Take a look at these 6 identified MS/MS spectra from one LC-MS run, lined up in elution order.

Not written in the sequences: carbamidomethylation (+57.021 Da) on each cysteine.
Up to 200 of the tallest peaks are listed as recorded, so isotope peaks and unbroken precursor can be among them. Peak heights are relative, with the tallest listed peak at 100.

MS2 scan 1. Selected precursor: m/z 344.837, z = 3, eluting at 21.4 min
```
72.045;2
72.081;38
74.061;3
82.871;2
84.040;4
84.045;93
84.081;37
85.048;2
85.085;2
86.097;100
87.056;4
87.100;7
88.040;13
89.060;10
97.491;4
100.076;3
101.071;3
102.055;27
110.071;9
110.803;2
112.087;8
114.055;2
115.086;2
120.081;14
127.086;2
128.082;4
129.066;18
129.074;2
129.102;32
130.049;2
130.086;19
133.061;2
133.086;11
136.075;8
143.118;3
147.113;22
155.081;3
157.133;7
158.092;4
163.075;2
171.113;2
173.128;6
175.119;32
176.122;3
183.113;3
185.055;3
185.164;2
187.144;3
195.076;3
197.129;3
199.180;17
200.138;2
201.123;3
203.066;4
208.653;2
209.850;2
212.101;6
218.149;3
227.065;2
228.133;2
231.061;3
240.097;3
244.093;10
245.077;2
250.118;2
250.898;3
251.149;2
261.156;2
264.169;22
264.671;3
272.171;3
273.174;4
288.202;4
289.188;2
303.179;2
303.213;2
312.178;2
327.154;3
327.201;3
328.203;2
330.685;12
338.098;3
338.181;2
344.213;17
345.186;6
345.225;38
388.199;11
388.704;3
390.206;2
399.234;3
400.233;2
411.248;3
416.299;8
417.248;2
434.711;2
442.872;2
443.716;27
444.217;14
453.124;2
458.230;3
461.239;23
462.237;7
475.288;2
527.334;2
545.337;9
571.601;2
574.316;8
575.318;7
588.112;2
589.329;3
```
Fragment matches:
m/z 147.11: y1
m/z 74.06: y1^2+
m/z 303.21: y2
m/z 416.30: y3
m/z 208.65: y3^2+
m/z 545.34: y4
m/z 273.17: y4^2+
m/z 330.69: y5^2+
m/z 388.20: y6^2+
m/z 129.10: y1-H2O
m/z 130.09: y1-NH3
m/z 200.14: y3-NH3^2+
m/z 527.33: y4-H2O
m/z 264.17: y4-H2O^2+
m/z 443.72: y7-NH3^2+
m/z 240.10: b2-H2O
m/z 102.06: a1
m/z 399.23: int(ELR)
m/z 84.05: immonium E-H2O
m/z 84.08: immonium K-NH3
m/z 86.10: immonium L/I
m/z 88.04: immonium D
m/z 101.07: immonium Q
m/z 112.09: immonium R-NH3
m/z 85.05: immonium E-H2O iso1
m/z 85.09: immonium K-NH3 iso1
m/z 87.10: immonium L/I iso1
m/z 264.67: y4-H2O^2+ iso1
m/z 388.70: y6^2+ iso1
m/z 444.22: y7-NH3^2+ iso1
Sequences that fit: {"EQDDELRK": "near certain, 99%"}
Modified residues: none
Chemical formula: C41H69N13O18
Cleavages seen: 6 of 7

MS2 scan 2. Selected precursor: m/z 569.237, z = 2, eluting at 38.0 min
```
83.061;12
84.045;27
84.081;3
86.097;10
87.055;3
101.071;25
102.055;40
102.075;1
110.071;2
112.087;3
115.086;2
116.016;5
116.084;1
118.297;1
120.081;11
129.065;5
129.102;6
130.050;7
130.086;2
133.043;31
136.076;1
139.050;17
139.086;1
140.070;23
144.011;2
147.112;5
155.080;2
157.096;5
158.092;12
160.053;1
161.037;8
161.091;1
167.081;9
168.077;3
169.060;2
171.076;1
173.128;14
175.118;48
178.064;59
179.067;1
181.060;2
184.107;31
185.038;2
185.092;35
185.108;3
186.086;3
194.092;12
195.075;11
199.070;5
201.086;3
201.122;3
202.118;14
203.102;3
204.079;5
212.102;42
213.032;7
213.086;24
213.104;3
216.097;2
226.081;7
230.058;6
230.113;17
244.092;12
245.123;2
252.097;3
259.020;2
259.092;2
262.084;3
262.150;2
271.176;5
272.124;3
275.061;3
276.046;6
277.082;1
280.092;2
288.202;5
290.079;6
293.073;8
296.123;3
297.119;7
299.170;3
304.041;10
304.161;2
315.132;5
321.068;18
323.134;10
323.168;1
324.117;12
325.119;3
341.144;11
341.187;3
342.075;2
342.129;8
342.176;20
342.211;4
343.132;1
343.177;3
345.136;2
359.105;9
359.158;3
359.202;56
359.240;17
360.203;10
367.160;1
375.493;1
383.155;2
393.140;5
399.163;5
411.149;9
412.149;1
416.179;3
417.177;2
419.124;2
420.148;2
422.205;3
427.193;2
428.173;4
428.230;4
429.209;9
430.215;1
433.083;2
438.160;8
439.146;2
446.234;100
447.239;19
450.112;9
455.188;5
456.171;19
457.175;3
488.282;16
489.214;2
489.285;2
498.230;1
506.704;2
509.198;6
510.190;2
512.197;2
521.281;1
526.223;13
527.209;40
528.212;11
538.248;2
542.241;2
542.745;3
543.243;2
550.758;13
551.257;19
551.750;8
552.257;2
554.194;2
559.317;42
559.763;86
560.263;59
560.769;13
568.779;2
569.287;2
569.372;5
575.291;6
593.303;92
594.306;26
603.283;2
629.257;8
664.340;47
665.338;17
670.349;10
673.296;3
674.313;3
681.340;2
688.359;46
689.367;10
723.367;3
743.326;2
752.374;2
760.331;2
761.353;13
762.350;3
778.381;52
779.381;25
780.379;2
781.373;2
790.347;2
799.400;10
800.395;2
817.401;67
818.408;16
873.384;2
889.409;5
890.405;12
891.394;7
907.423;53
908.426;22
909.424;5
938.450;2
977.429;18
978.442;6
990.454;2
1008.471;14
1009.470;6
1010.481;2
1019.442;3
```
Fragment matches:
m/z 175.12: y1
m/z 288.20: y2
m/z 359.24: y3
m/z 488.28: y4
m/z 559.32: y5
m/z 688.36: y6
m/z 817.40: y7
m/z 977.43: y8
m/z 321.07: b2
m/z 450.11: b3
m/z 158.09: y1-NH3
m/z 271.18: y2-NH3
m/z 342.21: y3-NH3
m/z 670.35: y6-H2O
m/z 133.04: a1
m/z 293.07: a2
m/z 272.12: int(AEA)
m/z 419.12: int(CEE)
m/z 84.05: immonium E-H2O
m/z 86.10: immonium L/I
m/z 102.06: immonium E
m/z 112.09: immonium R-NH3
m/z 489.29: y4 iso1
m/z 689.37: y6 iso1
m/z 818.41: y7 iso1
Sequences that fit: {"CCEEAEALR": "near certain, 99%"}
Modified residues: only the fixed ones
Chemical formula: C43H72N14O18S2
Cleavages seen: 8 of 8
Probable second peptide in the scan: QTENAFSPSR, 2+, precursor 568.77. Ions: b2 230.11, y2 262.15, b3 359.16, y3 359.20, y4 446.23, y5 593.30, y6 664.34, y7 778.38, y8 907.42, y9 1008.47

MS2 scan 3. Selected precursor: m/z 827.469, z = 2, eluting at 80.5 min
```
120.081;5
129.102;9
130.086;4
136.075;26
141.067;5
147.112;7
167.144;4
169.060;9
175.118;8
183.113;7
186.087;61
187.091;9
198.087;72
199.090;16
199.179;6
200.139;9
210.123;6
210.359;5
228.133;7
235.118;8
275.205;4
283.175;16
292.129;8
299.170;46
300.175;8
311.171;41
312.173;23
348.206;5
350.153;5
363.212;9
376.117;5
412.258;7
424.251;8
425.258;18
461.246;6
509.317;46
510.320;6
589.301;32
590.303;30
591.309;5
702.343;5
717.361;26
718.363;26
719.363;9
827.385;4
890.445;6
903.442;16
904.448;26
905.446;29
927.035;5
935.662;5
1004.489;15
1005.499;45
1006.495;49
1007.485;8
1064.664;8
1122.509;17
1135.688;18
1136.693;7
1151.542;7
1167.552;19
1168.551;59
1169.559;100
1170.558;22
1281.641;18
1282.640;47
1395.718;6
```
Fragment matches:
m/z 147.11: y1
m/z 275.21: y2
m/z 412.26: y3
m/z 509.32: y4
m/z 1135.69: y10
m/z 228.13: b2
m/z 129.10: y1-H2O
m/z 130.09: y1-NH3
m/z 424.25: y7-NH3^2+
m/z 210.12: b2-H2O
m/z 200.14: a2
m/z 136.08: immonium Y
m/z 510.32: y4 iso1
m/z 1136.69: y10 iso1
Sequences that fit: {"QVYQASLELIPHKK": "very likely, 90%"}
Modified residues: none
Chemical formula: C76H124N20O21
Cleavages seen: 6 of 13

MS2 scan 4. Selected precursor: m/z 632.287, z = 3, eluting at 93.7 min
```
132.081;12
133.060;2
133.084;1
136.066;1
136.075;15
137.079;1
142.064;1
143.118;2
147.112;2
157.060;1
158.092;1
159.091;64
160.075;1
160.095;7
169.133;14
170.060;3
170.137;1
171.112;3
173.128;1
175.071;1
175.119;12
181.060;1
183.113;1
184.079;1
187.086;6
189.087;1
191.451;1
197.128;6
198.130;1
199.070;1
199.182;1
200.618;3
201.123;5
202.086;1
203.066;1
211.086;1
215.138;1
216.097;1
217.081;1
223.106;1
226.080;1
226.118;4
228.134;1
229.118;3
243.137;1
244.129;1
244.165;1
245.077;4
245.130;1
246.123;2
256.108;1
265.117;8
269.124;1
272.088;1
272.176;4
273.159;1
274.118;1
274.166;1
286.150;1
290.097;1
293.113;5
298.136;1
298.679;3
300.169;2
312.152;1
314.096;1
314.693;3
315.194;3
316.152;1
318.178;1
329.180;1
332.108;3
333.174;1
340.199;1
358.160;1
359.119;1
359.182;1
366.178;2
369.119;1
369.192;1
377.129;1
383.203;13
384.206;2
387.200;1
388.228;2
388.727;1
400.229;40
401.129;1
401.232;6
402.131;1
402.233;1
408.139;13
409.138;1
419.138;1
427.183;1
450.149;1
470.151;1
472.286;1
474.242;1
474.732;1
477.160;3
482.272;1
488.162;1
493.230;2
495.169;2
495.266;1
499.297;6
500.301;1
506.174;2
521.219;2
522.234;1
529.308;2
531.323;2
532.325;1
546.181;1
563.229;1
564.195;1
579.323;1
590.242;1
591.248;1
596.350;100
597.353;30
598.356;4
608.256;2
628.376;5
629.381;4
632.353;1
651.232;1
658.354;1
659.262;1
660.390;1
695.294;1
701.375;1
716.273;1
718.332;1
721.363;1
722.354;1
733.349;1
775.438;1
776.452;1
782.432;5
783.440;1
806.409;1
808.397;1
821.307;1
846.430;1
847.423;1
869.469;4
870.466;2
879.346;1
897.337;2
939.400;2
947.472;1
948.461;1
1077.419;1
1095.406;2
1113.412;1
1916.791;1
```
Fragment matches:
m/z 175.12: y1
m/z 400.23: y3
m/z 200.62: y3^2+
m/z 499.30: y4
m/z 596.35: y5
m/z 298.68: y5^2+
m/z 782.43: y6
m/z 869.47: y7
m/z 293.11: b2
m/z 408.14: b3
m/z 521.22: b4
m/z 608.26: b5
m/z 897.34: b8
m/z 1113.41: b10
m/z 158.09: y1-NH3
m/z 286.15: y2-NH3
m/z 383.20: y3-NH3
m/z 482.27: y4-NH3
m/z 579.32: y5-NH3
m/z 590.24: b5-H2O
m/z 1095.41: b10-H2O
m/z 265.12: a2
m/z 493.23: a4
m/z 157.06: int(SS-H2O)
m/z 169.13: int(PV-CO)
m/z 173.13: int(LS-CO)
m/z 175.07: int(SS)
m/z 183.11: int(LS-H2O)
m/z 189.09: int(ES-CO)
m/z 197.13: int(PV)
m/z 199.07: int(ES-H2O)
m/z 201.12: int(LS)
m/z 203.07: int(SD)
m/z 217.08: int(ES)
m/z 226.12: int(PQ)
m/z 229.12: int(DL)
m/z 245.08: int(ED)
m/z 246.12: int(SW-CO)
m/z 256.11: int(SW-H2O)
m/z 272.09: int(SSD-H2O)
m/z 274.12: int(SW)
m/z 290.10: int(SSD)
m/z 314.10: int(SDE-H2O)
m/z 316.15: int(DLS)
m/z 332.11: int(SDE)
m/z 358.16: int(EDL)
m/z 377.13: int(SSSD)
m/z 419.14: int(SSDE)
m/z 136.08: immonium Y
m/z 159.09: immonium W
m/z 137.08: immonium Y iso1
m/z 160.10: immonium W iso1
m/z 170.14: int(PV-CO) iso1
m/z 198.13: int(PV) iso1
m/z 384.21: y3-NH3 iso1
m/z 401.23: y3 iso1
m/z 402.23: y3 iso2
m/z 409.14: b3 iso1
m/z 500.30: y4 iso1
m/z 591.25: b5-H2O iso1
m/z 597.35: y5 iso1
m/z 598.36: y5 iso2
m/z 783.44: y6 iso1
m/z 870.47: y7 iso1
Sequences that fit: {"YEDLSSSDESWPVPQR": "near certain, 99%"}
Modified residues: none
Chemical formula: C82H119N21O31
Cleavages seen: 11 of 15

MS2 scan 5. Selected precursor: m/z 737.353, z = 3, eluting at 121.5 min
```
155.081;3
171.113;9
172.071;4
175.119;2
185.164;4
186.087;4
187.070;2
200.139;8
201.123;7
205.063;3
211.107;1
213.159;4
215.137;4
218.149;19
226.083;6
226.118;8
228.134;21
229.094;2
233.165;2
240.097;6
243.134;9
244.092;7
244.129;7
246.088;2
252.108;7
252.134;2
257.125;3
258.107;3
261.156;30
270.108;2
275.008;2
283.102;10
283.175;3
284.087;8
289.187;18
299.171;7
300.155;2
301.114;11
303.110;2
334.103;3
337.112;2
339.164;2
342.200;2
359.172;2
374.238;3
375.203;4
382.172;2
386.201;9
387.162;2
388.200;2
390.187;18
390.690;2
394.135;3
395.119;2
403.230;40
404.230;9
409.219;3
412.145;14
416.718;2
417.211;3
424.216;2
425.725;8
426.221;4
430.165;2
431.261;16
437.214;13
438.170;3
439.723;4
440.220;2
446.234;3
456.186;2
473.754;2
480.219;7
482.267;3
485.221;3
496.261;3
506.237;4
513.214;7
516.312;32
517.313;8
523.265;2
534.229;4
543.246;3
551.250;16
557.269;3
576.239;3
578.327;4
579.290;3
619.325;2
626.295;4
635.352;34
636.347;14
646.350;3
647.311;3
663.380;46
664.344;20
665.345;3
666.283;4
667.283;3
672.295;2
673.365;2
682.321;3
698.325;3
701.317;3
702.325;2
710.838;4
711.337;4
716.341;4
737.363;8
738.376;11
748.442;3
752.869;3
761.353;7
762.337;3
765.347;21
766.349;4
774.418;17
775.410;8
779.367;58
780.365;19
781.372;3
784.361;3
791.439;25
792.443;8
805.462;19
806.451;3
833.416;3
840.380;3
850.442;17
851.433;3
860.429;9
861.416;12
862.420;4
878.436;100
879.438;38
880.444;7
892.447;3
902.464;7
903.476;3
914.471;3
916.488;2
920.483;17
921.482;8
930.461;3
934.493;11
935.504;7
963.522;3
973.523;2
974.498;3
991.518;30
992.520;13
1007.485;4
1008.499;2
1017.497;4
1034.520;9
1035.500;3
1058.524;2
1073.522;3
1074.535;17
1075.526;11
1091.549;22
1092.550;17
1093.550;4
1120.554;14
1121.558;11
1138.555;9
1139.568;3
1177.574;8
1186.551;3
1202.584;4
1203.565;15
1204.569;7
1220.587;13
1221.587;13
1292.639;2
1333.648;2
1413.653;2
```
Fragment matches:
m/z 261.16: y2
m/z 374.24: y3
m/z 431.26: y4
m/z 578.33: y5
m/z 635.35: y6
m/z 748.44: y7
m/z 805.46: y8
m/z 403.23: y8^2+
m/z 934.49: y9
m/z 1138.56: y11
m/z 1413.65: y14
m/z 784.36: y16^2+
m/z 171.11: b2
m/z 228.13: b3
m/z 359.17: b4
m/z 244.13: y2-NH3
m/z 916.49: y9-H2O
m/z 1120.55: y11-H2O
m/z 1221.59: y12-CH4SO
m/z 698.33: y14-H2O^2+
m/z 513.21: b6-NH3
m/z 626.30: b7-NH3
m/z 1008.50: b12-CH4SO
m/z 200.14: a3
m/z 226.12: int(GPA)
m/z 300.16: int(EGI)
m/z 303.11: int(MGN)
m/z 375.20: int(GIGF)
m/z 935.50: y9 iso1
m/z 1121.56: y11-H2O iso1
m/z 1139.57: y11 iso1
Sequences that fit: {"GIGMGNLGPAGM[Oxidation]GM[Oxidation]EGIGFGINK": "very likely, 90%", "GIGM[Oxidation]GNLGPAGMGM[Oxidation]EGIGFGINK": "long shot, 5%"}
Positional isomers that this scan does not fully resolve.
Modified residues: oxidation on M12 and oxidation on M14
Chemical formula: C93H152N26O30S3
Cleavages seen: 14 of 22

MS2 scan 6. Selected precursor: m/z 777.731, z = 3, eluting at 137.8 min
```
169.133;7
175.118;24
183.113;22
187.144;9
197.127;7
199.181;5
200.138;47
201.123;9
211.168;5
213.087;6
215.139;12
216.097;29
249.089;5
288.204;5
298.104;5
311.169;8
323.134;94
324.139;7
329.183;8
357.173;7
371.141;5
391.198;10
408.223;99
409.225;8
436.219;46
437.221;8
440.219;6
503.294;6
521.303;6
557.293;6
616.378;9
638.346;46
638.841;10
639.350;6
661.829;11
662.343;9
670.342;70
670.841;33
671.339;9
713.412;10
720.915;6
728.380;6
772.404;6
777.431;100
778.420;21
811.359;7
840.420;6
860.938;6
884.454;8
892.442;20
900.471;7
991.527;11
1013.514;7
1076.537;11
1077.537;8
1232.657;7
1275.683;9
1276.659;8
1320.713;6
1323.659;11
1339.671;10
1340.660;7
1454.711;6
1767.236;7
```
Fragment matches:
m/z 175.12: y1
m/z 288.20: y2
m/z 503.29: y4
m/z 616.38: y5
m/z 900.47: y7
m/z 1339.67: y11
m/z 670.34: y11^2+
m/z 1454.71: y12
m/z 323.13: b3
m/z 436.22: b4
m/z 1275.68: y11-CH4SO
m/z 638.35: y11-CH4SO^2+
m/z 661.83: y11-NH3^2+
m/z 408.22: a4
m/z 311.17: int(PVN)
m/z 329.18: int(ISQ)
m/z 324.14: b3 iso1
m/z 409.23: a4 iso1
m/z 437.22: b4 iso1
m/z 670.84: y11^2+ iso1
m/z 671.34: y11^2+ iso2
Sequences that fit: {"[Gln->pyro-Glu]-QPNIISQLDPVNEHM[Oxidation]LNTIR": "very likely, 90%"}
Modified residues: cyclisation to pyroglutamate on the N-terminus and oxidation on M15
Chemical formula: C100H163N29O33S
Cleavages seen: 9 of 19

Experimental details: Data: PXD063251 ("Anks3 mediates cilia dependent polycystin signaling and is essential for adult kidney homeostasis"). The sample analysed here came from Mus musculus. The study asks how Anks3 mediates cilia-dependent polycystin signaling in the kidney. Anks3 was immunoprecipitated from primary kidney cell cultures of an inducible Pkd1 conditional mouse line, with (Pkd1 knockout) or without (wild type) in vitro doxycycline induction, three mice each. The Anks3 interactors and phosphorylation changes were compared by label-free proteomics. Digested with trypsin. The mass spectrometer was Q Exactive Plus.